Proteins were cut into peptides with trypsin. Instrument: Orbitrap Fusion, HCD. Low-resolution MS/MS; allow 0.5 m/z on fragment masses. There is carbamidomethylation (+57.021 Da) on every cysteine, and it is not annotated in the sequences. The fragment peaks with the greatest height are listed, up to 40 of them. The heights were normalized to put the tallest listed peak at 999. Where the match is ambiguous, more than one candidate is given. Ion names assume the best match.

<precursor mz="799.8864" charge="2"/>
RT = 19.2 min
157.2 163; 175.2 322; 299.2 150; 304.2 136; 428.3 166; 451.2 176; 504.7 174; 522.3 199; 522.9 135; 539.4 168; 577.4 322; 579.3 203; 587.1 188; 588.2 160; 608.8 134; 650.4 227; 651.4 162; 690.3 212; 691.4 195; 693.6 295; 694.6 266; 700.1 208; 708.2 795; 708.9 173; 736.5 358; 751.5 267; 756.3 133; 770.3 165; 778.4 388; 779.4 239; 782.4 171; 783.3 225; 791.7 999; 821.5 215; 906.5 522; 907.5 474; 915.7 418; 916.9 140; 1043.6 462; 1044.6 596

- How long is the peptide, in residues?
  It has 13 residues.

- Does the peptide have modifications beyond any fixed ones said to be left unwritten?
  Modifications to report: none.

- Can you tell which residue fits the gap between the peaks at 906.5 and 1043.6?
  Taking the difference yields 137.1, in agreement with histidine (H), residue mass 137.1.

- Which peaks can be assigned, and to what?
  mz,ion
708.2,y11++
906.5,y7+
1043.6,y8+
778.4,y6+
175.2,y1+
779.4,y6+ 13C
650.4,y5+
821.5,b7+
579.3,y4+
522.3,y8++
539.4,b5-NH3+
428.3,b4+
157.2,a2+ or y1-H2O+
299.2,b3+
304.2,y2+

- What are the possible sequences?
  ALNEQHQQAQFER
Confidence in the match: 99%

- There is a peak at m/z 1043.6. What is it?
  For m/z 1043.6, the assignment is y8+: the last 8 residues (HQQAQFER), charge 1+.

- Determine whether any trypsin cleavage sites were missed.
  No missed sites.

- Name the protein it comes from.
  Probable ATP-binding protein YbiT (BK022_03250, A0A1S1PCQ2), residues 251 to 263 (not unique: other genes encoding it, 1).